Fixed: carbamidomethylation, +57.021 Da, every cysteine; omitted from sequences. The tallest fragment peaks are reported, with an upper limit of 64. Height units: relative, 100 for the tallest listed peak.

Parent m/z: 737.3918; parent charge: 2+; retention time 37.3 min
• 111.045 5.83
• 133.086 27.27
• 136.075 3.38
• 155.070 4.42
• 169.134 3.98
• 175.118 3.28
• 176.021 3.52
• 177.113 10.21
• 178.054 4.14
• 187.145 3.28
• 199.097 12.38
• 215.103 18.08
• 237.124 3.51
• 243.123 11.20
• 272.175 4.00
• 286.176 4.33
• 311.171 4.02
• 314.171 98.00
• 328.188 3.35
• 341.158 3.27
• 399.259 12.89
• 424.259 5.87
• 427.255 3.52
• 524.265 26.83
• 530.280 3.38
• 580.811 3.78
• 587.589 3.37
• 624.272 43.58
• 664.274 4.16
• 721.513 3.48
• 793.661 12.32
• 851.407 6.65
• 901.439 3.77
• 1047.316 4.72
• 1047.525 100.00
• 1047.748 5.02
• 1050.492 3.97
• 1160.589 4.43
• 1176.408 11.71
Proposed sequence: VDVIPVNLPGEHGQ
Probability: 0.85
Matched intensity: 68%; Bonds covered: 6 of 13; Taxon: Homo sapiens; Cleavage: one end was not made by the enzyme; Order not fixed by the main ion series: V1-D2, P5-V6, N7-L8, P9-E11, H12-Q14
Marked peaks:
• 111.045 5.83 "?"
• 133.086 27.27 "?"
• 136.075 3.38 "?"
• 155.070 4.42 "?"
• 169.134 3.98 "?"
• 175.118 3.28 "?"
• 176.021 3.52 "?"
• 177.113 10.21 "?"
• 178.054 4.14 "?"
• 187.145 3.28 "?"
• 199.097 12.38 "?"
• 215.103 18.08 "b2"
• 237.124 3.51 "?"
• 243.123 11.20 "?"
• 272.175 4.00 "?"
• 286.176 4.33 "a3"
• 311.171 4.02 "internal PVN"
• 314.171 98.00 "b3"
• 328.188 3.35 "internal DVI"
• 341.158 3.27 "y3"
• 399.259 12.89 "a4"
• 424.259 5.87 "internal IPVN"
• 427.255 3.52 "b4"
• 524.265 26.83 "y10^2"
• 530.280 3.38 "?"
• 580.811 3.78 "y11^2"
• 587.589 3.37 "?"
• 624.272 43.58 "y6"
• 664.274 4.16 "?"
• 721.513 3.48 "?"
• 793.661 12.32 "?"
• 851.407 6.65 "y8"
• 901.439 3.77 "?"
• 1047.316 4.72 "?"
• 1047.525 100.00 "y10"
• 1047.748 5.02 "?"
• 1050.492 3.97 "?"
• 1160.589 4.43 "y11"
• 1176.408 11.71 "?"

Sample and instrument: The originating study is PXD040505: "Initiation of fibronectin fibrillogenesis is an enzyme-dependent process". The sample was obtained from Homo sapiens. Digestion was done with trypsin. Spectra were acquired by HCD fragmentation.